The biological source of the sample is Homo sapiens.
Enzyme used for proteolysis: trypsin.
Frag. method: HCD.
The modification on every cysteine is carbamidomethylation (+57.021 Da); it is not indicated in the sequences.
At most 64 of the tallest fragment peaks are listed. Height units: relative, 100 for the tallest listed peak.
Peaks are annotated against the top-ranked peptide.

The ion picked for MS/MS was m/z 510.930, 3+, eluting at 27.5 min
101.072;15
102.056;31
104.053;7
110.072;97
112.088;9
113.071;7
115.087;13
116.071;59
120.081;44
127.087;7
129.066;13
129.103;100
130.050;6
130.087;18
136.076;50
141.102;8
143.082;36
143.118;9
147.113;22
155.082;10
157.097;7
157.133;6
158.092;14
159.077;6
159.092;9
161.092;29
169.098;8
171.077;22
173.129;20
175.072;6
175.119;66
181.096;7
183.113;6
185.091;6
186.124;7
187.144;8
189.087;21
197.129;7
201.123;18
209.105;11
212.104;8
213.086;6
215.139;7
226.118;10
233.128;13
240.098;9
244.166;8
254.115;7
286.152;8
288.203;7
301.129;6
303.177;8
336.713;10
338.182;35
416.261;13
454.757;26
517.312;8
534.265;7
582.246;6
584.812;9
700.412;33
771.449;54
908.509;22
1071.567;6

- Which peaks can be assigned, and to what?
  - 175.119: y(1)
- 303.177: y(2)
- 416.261: y(3)
- 700.412: y(6)
- 771.449: y(7)
- 908.509: y(8)
- 454.757: y(8)^2+
- 1071.567: y(9)
- 584.812: y(10)^2+
- 189.087: b(2)
- 158.092: y(1)-NH3
- 286.152: y(2)-NH3
- 171.077: b(2)-H2O
- 161.092: a(2)
- 129.066: internal-AG
- 157.097: internal-SP-CO
- 175.072: internal-SS
- 185.091: internal-SP
- 209.105: internal-HA
- 301.129: internal-YH
- 101.072: imm Q
- 110.072: imm H
- 112.088: imm R-NH3
- 136.076: imm Y

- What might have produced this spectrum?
    STSSPYHAGNLLQR, high

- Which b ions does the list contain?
  b2.